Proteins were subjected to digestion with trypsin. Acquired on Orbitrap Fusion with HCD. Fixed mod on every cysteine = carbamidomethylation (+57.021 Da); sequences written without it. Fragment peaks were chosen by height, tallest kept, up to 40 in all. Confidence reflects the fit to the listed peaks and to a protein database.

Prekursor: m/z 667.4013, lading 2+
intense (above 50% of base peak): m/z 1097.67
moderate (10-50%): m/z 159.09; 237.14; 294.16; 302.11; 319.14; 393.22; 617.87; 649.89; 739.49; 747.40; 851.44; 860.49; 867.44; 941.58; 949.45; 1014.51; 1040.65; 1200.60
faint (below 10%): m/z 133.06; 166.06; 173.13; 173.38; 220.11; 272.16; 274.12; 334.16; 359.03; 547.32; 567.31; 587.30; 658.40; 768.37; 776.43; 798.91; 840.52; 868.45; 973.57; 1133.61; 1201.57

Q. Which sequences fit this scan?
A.
1. VHGVTTPVIVGVR, probability 99%

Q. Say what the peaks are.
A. 237.14 [b2]; 294.16 [b3]; 393.22 [b4]; 617.87 [y12++]; 658.40 [prec-H2O++]; 739.49 [y7]; 840.52 [y8]; 941.58 [y9]; 1040.65 [y10]; 1097.67 [y11]

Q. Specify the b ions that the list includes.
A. b2, b3 and b4.

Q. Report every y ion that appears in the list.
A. y7, y8, y9, y10, y11 and y12.

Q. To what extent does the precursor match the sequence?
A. Calc. m/z 667.4012, error +0.2 ppm.